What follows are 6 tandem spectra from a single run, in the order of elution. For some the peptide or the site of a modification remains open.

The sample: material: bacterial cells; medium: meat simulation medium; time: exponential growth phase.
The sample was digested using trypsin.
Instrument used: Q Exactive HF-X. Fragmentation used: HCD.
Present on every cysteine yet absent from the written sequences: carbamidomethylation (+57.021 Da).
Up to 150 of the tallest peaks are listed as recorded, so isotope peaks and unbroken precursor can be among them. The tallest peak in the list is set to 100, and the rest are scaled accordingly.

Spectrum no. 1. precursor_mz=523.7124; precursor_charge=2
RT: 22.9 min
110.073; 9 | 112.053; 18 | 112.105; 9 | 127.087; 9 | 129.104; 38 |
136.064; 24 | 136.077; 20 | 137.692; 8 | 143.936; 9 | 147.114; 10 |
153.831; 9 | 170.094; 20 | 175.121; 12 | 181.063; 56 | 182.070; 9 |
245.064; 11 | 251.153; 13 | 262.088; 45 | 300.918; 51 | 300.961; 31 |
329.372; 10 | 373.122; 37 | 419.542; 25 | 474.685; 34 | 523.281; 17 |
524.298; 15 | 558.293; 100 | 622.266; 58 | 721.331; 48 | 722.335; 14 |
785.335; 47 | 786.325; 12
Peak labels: 175.121: y1 +R, 622.266: y5, 785.335: y6 +Y, 262.088: b2 +NM[Oxidation], 721.331: y6-CH4SO, 245.064: b2-NH3, 136.077: imm. Y, 722.335: y6-CH4SO M+1
Possible sequences:
#1 NM[Oxidation]YGM[Oxidation]NER (prob. 90%)
PTMs: oxidation on M2 and oxidation on M5 | Calculated monoisotopic mass: 1045.3957 Da | Bond coverage: 3 of 7

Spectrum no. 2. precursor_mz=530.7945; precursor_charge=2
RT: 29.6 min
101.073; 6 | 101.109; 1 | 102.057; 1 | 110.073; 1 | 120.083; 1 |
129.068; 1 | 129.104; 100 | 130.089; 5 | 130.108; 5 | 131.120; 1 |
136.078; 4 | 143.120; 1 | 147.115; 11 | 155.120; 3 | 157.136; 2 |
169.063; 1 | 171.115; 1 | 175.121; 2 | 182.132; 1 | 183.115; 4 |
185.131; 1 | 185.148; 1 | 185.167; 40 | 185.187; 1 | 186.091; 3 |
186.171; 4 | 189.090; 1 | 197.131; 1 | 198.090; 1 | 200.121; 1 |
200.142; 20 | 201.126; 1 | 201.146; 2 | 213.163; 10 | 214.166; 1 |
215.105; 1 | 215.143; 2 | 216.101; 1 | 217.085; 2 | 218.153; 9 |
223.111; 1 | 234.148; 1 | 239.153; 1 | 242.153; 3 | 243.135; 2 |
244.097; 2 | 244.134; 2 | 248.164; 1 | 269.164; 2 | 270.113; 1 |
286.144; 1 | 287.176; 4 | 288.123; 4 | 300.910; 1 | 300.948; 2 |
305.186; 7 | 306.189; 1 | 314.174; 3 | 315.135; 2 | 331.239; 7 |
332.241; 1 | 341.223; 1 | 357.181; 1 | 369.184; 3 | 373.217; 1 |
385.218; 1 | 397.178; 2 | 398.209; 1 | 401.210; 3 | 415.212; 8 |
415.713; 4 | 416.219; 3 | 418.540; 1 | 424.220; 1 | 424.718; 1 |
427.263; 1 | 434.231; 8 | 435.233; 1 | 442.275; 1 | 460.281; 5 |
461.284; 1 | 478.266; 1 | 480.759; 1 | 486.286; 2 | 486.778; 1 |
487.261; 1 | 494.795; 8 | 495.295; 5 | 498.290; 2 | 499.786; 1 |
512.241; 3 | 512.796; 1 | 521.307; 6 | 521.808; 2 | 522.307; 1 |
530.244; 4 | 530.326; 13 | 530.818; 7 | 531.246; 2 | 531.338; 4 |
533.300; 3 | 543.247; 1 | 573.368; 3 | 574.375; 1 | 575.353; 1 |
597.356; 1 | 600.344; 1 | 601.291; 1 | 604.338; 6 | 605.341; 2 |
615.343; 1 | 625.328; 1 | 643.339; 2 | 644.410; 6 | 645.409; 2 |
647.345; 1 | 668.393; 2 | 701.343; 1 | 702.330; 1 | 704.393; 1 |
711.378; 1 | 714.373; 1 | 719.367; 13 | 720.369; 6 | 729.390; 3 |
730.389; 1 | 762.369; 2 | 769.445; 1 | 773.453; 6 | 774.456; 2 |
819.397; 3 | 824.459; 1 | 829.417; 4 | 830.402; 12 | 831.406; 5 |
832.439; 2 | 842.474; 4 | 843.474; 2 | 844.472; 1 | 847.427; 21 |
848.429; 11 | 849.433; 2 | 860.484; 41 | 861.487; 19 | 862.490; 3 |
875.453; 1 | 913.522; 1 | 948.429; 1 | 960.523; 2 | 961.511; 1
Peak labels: 147.115: y1 +K, 331.239: y3 +AL, 460.281: y4 +E, 573.368: y5 +I, 242.153: b2 +QI, 357.181: b3 +D, 129.104: y1-H2O, 130.089: y1-NH3, 442.275: y4-H2O, 101.073: a1, 101.109: imm. K, 102.057: imm. E, 130.108: y1-H2O M+1, 332.241: y3 M+1, 461.284: y4 M+1, 574.375: y5 M+1
Possible sequences:
#1 QIDMIEALK (prob. 75%)
#2 QIDMIELAK (prob. 10%)
These differ by one swap of neighbours.
Looks chimeric with: VIQDAVEGTK, 2+, precursor 530.30. Ions: 213.163: b2, 248.164: y2, 305.186: y3, 341.223: b3, 434.231: y4, 533.300: y5, 604.338: y6, 719.367: y7, 847.427: y8

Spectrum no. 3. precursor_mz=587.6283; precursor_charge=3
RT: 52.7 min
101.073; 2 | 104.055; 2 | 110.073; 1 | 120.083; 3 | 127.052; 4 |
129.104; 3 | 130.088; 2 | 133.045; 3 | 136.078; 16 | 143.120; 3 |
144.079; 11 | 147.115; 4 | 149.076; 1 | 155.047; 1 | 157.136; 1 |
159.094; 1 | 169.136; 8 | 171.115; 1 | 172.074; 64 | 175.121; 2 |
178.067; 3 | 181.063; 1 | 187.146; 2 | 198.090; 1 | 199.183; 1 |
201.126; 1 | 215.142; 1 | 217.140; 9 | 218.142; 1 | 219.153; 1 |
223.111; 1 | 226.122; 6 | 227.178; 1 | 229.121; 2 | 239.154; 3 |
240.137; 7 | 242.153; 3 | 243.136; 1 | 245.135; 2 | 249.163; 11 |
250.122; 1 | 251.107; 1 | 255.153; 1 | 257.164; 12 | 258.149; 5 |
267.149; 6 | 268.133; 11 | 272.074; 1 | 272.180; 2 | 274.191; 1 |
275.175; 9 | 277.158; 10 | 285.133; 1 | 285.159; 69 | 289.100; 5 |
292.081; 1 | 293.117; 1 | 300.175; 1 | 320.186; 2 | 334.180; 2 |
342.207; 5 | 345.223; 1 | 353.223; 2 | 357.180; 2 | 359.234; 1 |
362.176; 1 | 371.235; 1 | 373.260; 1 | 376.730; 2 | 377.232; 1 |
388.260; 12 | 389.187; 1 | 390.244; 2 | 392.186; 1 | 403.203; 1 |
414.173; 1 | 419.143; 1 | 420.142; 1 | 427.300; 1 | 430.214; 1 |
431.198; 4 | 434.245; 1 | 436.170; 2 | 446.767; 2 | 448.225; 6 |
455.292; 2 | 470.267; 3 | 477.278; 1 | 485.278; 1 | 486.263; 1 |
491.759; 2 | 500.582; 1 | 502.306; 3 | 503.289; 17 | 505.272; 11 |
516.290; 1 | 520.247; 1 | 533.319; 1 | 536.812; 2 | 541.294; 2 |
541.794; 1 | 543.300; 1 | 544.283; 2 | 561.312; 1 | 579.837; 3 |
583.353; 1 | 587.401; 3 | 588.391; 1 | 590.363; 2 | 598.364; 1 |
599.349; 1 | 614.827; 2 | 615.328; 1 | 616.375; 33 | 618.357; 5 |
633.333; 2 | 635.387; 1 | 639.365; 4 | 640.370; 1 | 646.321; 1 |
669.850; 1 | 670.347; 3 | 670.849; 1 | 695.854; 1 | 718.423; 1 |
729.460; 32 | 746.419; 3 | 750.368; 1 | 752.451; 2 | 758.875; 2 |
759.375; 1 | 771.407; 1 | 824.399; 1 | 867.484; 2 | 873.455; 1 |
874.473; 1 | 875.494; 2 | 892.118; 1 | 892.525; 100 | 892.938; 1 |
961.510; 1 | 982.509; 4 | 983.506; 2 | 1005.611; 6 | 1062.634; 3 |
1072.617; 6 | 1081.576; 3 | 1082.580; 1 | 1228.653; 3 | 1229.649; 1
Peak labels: 175.121: y1 +R, 274.191: y2 +V, 373.260: y3 +V, 502.306: y4 +E, 639.365: y5 +H, 320.186: y5++, 752.451: y6 +I, 376.730: y6++, 867.484: y7 +D, 434.245: y7++, 982.509: y8 +D, 491.759: y8++, 1081.576: y9 +V, 541.294: y9++, 1228.653: y10 +F, 614.827: y10++, 758.875: y12++ +CQ, 824.399: y13++ +M, 245.135: b2 +IM, 257.164: y2-NH3, 485.278: y4-NH3, 669.850: y11-H2O++, 670.347: y11-NH3++, 750.368: y12-NH3++, 217.140: a2, 101.073: imm. Q, 104.055: imm. M, 110.073: imm. H, 120.083: imm. F, 133.045: imm. C(cam), 218.142: a2 M+1, 377.232: y6++ M+1, 541.794: y9++ M+1, 615.328: y10++ M+1, 640.370: y5 M+1, 670.849: y11-NH3++ M+1, 759.375: y12++ M+1, 983.506: y8 M+1, 1082.580: y9 M+1, 1229.649: y10 M+1
Possible sequences:
#1 IMCQFVDDIHEVVR (prob. 90%)
PTMs: only the fixed ones | Calculated monoisotopic mass: 1759.8386 Da | Bond coverage: 12 of 13

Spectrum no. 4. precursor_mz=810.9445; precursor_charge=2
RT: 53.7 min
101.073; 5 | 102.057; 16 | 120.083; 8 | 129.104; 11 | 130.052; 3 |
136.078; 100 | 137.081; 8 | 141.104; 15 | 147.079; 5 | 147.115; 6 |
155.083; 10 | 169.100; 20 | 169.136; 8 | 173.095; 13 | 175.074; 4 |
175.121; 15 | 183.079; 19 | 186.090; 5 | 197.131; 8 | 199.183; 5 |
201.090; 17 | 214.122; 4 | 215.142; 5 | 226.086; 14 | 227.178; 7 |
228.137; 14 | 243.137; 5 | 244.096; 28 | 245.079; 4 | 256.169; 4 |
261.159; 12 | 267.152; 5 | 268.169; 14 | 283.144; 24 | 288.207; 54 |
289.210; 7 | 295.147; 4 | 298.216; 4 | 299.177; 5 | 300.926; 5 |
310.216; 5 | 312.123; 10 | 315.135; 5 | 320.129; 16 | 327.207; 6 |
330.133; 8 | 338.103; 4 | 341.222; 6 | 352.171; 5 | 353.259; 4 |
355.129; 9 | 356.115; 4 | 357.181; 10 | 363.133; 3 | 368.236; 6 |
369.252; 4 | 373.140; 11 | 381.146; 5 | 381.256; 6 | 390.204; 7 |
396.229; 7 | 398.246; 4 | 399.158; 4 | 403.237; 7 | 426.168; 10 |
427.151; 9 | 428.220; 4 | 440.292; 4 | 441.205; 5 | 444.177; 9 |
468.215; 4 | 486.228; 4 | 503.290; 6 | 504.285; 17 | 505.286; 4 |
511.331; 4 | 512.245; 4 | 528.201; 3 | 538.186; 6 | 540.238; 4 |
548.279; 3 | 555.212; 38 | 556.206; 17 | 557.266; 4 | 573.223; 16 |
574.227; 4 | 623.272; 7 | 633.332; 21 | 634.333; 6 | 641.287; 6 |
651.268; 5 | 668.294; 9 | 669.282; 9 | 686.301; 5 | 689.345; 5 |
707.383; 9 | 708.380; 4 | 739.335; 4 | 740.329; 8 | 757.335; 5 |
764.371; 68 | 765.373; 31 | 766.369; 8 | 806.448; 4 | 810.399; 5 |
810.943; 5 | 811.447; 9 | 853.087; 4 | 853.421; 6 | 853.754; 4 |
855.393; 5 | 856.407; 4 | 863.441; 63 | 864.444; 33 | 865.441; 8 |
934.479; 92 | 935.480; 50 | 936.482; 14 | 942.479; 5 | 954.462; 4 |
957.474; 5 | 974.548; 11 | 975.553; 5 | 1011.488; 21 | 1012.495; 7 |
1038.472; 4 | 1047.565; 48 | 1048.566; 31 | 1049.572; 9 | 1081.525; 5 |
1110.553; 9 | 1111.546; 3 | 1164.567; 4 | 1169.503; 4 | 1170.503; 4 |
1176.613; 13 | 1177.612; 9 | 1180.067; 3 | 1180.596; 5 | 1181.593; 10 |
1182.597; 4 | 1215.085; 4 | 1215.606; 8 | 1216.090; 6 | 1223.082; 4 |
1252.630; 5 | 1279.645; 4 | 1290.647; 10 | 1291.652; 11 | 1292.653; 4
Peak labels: 175.121: y1 +R, 855.393: y7, 954.462: y8 +V, 1011.488: y9 +G, 1110.553: y10 +V, 1181.593: y11 +A, 1252.630: y12 +A, 227.178: b2 +LL, 298.216: b3 +A, 369.252: b4 +A, 440.292: b5 +A, 511.331: b6 +A, 1164.567: y11-NH3, 689.345: y14-NH3++, 199.183: a2, 810.943: parent++, 102.057: imm. E, 120.083: imm. F, 811.447: parent++ M+1, 1012.495: y9 M+1, 1182.597: y11 M+1
Possible sequences:
#1 LLAAAAVGVTSDTFER (prob. 90%)
PTMs: none | Calculated monoisotopic mass: 1619.8519 Da | Bond coverage: 9 of 15

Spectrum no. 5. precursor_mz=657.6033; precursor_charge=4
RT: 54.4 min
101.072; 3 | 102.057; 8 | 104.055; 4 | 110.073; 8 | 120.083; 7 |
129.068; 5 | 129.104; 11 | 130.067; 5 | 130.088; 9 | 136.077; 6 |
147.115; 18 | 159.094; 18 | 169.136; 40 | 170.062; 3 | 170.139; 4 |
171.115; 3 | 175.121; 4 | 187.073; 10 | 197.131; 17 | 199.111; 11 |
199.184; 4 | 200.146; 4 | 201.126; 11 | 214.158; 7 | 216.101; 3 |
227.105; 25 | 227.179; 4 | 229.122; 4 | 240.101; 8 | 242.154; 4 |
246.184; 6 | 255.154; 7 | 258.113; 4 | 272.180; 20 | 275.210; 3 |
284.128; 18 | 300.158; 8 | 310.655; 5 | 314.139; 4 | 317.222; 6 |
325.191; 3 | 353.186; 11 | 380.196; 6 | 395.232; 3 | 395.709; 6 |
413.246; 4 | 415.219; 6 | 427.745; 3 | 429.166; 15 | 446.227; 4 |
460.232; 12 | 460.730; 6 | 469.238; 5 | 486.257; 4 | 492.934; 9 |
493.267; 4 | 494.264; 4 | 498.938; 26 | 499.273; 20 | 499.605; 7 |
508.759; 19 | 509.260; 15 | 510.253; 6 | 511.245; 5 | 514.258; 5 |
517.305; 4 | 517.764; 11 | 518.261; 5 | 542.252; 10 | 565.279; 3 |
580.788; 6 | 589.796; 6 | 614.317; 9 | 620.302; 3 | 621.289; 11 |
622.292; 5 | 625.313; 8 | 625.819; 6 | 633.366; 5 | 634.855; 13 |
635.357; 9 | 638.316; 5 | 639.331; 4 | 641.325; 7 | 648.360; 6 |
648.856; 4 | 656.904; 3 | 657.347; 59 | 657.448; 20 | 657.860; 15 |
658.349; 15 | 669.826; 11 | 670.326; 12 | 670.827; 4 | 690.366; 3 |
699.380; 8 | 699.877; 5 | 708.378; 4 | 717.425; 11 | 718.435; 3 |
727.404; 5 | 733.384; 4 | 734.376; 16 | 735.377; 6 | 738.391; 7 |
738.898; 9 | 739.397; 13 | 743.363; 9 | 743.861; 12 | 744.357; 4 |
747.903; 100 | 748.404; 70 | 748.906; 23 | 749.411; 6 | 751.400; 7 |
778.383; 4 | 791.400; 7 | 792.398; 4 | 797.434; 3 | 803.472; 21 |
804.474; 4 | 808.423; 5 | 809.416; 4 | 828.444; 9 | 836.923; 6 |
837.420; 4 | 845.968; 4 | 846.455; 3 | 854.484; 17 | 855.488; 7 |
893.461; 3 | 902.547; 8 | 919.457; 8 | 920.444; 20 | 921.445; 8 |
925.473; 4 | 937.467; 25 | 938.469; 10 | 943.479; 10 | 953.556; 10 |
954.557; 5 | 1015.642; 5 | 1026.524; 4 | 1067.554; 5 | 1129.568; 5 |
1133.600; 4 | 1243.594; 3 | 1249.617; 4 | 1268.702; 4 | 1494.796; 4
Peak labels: 147.115: y1 +K, 246.184: y2 +V, 317.222: y3 +A, 517.305: y5 +AE, 717.425: y7 +TV, 854.484: y8 +H, 427.745: y8++, 953.556: y9 +V, 1268.702: y12 +SDI, 634.855: y12++, 699.380: y13++ +E, 1494.796: y14 +P, 747.903: y14++, 498.938: y14+++, 797.434: y15++ +V, 845.968: y16++ +P, 242.154: b2 +QL, 510.253: b4 +MH, 638.316: b5 +Q, 751.400: b6 +L, 808.423: b7 +G, 937.467: b8 +E, 469.238: b8++, 517.764: b9++ +P, 1133.600: b10 +V, 129.104: y1-H2O, 130.088: y1-NH3, 690.366: y13-H2O++, 738.898: y14-H2O++, 739.397: y14-NH3++, 620.302: b5-H2O, 621.289: b5-NH3, 310.655: b5-H2O++, 733.384: b6-H2O, 734.376: b6-NH3, 791.400: b7-NH3, 395.709: b7-H2O++, 919.457: b8-H2O, 920.444: b8-NH3, 460.232: b8-H2O++, 508.759: b9-H2O++, 101.072: a1, 214.158: a2, 169.136: int PV-CO, 171.115: int LG, 187.073: int GE, 197.131: int PV, 199.111: int EP-CO, 201.126: int TV, 227.105: int EP, 229.122: int DI, 284.128: int GEP, 300.158: int LGE, 314.139: int PES, 429.166: int PESD, 542.252: int PESDI, 641.325: int PESDIV, 102.057: imm. E, 104.055: imm. M, 110.073: imm. H, 170.139: int PV-CO M+1, 460.730: b8-H2O++ M+1, 499.273: y14+++ M+1, 499.605: y14+++ M+2, 509.260: b9-H2O++ M+1, 518.261: b9++ M+1, 622.292: b5-NH3 M+1, 635.357: y12++ M+1, 699.877: y13++ M+1, 718.435: y7 M+1, 735.377: b6-NH3 M+1, 748.404: y14++ M+1, 748.906: y14++ M+2, 749.411: y14++ M+3, 792.398: b7-NH3 M+1, 855.488: y8 M+1, 921.445: b8-NH3 M+1, 938.469: b8 M+1, 954.557: y9 M+1
Possible sequences:
#1 QLMHQLGEPVPESDIVHTVAEAVK (prob. 99%)
PTMs: none | Calculated monoisotopic mass: 2626.3425 Da | Bond coverage: 17 of 23

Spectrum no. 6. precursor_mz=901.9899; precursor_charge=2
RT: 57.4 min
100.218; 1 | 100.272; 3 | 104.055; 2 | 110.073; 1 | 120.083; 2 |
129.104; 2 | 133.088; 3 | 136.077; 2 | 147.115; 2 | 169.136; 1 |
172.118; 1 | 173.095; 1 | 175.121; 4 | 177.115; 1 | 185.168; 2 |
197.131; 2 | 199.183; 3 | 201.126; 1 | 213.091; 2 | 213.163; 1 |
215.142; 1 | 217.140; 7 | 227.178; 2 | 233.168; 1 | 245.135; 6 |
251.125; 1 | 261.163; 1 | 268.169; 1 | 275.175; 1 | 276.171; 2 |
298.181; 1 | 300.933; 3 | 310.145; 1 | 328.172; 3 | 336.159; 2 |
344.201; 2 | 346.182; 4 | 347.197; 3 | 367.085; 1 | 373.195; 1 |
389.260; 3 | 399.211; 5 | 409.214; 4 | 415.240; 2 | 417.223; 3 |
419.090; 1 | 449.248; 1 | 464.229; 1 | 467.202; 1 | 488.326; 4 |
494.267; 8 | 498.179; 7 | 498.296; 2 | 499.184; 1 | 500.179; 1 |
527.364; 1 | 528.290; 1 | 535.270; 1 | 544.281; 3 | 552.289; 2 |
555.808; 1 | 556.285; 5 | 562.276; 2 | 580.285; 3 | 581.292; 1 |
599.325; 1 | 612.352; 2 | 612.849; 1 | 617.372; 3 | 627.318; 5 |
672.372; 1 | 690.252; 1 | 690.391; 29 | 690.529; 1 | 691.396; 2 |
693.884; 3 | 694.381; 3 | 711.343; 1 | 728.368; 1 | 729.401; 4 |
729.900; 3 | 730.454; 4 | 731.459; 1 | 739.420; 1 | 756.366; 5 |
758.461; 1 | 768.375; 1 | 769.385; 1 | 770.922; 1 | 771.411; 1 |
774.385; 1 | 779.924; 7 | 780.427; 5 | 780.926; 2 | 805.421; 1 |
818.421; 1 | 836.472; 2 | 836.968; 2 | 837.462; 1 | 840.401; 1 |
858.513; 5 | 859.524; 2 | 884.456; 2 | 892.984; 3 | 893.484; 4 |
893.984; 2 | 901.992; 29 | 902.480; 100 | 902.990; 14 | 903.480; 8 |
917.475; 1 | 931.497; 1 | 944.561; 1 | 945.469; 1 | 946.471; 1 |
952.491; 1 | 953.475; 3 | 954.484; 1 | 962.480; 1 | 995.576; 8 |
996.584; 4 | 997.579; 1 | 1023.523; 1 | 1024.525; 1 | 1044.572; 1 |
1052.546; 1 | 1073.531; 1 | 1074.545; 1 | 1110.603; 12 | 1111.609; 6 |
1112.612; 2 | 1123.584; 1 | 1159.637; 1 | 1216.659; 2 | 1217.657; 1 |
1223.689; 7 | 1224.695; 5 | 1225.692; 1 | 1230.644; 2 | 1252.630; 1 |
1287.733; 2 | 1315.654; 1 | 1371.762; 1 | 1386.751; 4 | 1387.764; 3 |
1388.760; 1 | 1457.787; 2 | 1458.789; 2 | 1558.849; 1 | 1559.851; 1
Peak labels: 175.121: y1 +R, 276.171: y2 +T, 389.260: y3 +L, 488.326: y4 +V, 617.372: y5 +E, 730.454: y6 +I, 858.513: y7 +Q, 995.576: y8 +H, 498.296: y8++, 1110.603: y9 +D, 555.808: y9++, 1223.689: y10 +I, 612.352: y10++, 1386.751: y11 +Y, 693.884: y11++, 1457.787: y12 +A, 729.401: y12++, 1558.849: y13 +T, 779.924: y13++, 836.472: y14++ +L, 245.135: b2 +ML, 346.182: b3 +T, 417.223: b4 +A, 580.285: b5 +Y, 945.469: b8 +IDH, 1073.531: b9 +Q, 1315.654: b11 +IE, 770.922: y13-H2O++, 771.411: y13-NH3++, 328.172: b3-H2O, 399.211: b4-H2O, 562.276: b5-H2O, 464.229: b8-H2O++, 217.140: a2, 552.289: a5, 892.984: parent-H2O++, 893.484: parent-NH3++, 901.992: parent++, 173.095: int TA, 185.168: int VL-CO, 197.131: int LT-H2O, 213.163: int VL, 215.142: int LT, 336.159: int TAY, 449.248: int LTAY, 104.055: imm. M, 110.073: imm. H, 136.077: imm. Y, 581.292: b5 M+1, 612.849: y10++ M+1, 694.381: y11++ M+1, 729.900: y12++ M+1, 731.459: y6 M+1, 780.427: y13++ M+1, 780.926: y13++ M+2, 836.968: y14++ M+1, 837.462: y14++ M+2, 859.524: y7 M+1, 893.984: parent-NH3++ M+1, 946.471: b8 M+1, 996.584: y8 M+1, 997.579: y8 M+2, 1111.609: y9 M+1, 1112.612: y9 M+2, 1224.695: y10 M+1, 1225.692: y10 M+2, 1387.764: y11 M+1, 1388.760: y11 M+2, 1458.789: y12 M+1, 1559.851: y13 M+1
Possible sequences:
#1 MLTAYIDHQIEVLTR (prob. 99%)
PTMs: none | Calculated monoisotopic mass: 1801.9397 Da | Bond coverage: 14 of 14